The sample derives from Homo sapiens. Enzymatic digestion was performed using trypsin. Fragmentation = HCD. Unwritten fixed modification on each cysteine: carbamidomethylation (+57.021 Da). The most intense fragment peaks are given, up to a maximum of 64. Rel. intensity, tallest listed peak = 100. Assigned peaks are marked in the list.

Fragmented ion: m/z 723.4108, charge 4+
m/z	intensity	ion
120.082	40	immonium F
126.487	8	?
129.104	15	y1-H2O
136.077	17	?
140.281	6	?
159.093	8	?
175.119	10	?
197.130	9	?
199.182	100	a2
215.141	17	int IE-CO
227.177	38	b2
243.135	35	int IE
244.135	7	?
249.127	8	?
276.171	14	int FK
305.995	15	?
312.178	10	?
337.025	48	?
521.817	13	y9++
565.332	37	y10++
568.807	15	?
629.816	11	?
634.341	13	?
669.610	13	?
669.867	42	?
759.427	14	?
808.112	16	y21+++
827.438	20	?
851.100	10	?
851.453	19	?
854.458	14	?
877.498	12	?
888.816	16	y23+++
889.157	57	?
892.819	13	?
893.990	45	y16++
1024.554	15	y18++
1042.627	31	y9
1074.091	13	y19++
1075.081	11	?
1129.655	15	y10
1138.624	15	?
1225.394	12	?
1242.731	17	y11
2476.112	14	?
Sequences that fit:
1. LIIEFKVNFPENGFLSPDKLSLLEK [strong]
Mods: none; Elemental formula: C137H216N30O38; Calculated mass: 2889.5892 Da; Matched intensity: 51%; Backbone bonds with an ion: 8 of 24; Precursor neutral mass: 2889.614 Da; Order not fixed by the main ion series: I3-E4, F5-K6, N8-F9, P10-F14, P17-K25